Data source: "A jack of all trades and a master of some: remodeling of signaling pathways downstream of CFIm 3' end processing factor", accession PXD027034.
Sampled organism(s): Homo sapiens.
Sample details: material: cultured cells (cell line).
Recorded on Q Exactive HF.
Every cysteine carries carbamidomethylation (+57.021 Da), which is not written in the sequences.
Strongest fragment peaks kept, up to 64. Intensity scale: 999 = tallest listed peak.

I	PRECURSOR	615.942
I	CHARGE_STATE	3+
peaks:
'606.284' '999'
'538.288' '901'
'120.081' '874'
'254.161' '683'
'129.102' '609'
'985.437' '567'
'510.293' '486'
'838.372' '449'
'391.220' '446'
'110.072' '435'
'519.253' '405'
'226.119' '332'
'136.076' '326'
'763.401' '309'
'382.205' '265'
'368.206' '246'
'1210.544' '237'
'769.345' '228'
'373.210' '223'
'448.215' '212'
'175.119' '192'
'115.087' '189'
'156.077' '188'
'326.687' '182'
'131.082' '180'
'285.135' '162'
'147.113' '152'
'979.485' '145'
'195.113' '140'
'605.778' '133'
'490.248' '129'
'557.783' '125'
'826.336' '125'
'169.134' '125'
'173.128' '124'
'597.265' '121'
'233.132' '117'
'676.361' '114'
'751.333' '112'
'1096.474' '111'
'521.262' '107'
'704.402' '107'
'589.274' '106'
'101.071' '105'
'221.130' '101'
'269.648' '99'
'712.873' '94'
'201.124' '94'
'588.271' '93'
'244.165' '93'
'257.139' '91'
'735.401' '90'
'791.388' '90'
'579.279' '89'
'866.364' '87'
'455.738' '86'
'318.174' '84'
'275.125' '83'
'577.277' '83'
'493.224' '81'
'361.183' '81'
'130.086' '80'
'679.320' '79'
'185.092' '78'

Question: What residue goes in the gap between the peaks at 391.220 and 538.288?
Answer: gap=147.068; residue=phenylalanine (F); residue mass=147.068

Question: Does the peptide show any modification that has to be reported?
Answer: Affirmative: phosphorylation on S8.

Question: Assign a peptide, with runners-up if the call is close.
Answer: RPHFPQFS(ph)YSASGRE
Estimated confidence: near certain

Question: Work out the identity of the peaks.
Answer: 606.284 y6 | 538.288 b4 | 120.081 immonium F | 254.161 b2 | 985.437 y9-98 | 510.293 a4 | 838.372 y8-98 | 391.220 b3 | 110.072 immonium H | 519.253 y5 | 226.119 int. PQ | 136.076 immonium Y | 763.401 b6 | 382.205 b6(2+) | 1210.544 y11-98 | 769.345 y7 | 373.210 b3-18 | 448.215 y4 | 285.135 int. HF | 979.485 b8-98 | 605.778 y11-98(2+) | 490.248 b8-98(2+) | 751.333 y7-18 | 521.262 b4-17 | 101.071 immonium Q | 269.648 b4(2+) | 588.271 y6-18 | 257.139 int. HF-28 | 735.401 a6 | 455.738 b7(2+) | 318.174 b5(2+) | 493.224 y9-98(2+) | 361.183 y3

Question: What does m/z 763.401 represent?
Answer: That peak, m/z 763.401, is b6: the first 6 residues (RPHFPQ), charge 1+.